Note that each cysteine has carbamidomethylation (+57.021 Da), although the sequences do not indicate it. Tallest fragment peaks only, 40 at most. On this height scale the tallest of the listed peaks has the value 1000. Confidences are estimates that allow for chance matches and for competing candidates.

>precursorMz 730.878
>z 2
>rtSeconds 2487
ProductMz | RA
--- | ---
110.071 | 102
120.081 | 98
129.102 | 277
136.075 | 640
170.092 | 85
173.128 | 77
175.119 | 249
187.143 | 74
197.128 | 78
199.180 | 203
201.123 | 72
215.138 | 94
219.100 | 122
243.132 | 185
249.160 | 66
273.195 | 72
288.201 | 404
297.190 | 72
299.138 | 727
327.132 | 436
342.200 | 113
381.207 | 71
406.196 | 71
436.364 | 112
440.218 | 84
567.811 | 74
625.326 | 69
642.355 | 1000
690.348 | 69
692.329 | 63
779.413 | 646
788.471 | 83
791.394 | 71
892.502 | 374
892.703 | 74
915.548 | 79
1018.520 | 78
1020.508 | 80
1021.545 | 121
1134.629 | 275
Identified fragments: y1 (175.119) | y2 (288.201) | y5 (642.355) | y6 (779.413) | y7 (892.502) | y8 (1021.545) | y9 (1134.629) | y9^2 (567.811) | b2 (327.132) | b3 (440.218) | y5-NH3 (625.326) | y6-H2O^2 (381.207) | a2 (299.138) | internal LQ[+0.9840]-CO (215.138) | internal LQ[+0.9840] (243.132) | internal YLQ[+0.9840] (406.196) | immonium H (110.071) | immonium Y (136.075)
Suggested sequence: YYLQ[+0.9840]IHPQELR
Probability: 0.99
Also possible: none
Elemental formula: C68H101N17O19
Monoisotopic mass: 1459.7460 Da
Intensity explained: 73%
Source protein: DNA damage-binding protein 1 (DDB1, Q16531)

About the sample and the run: The sample under study is from Homo sapiens. Dissociation method: HCD.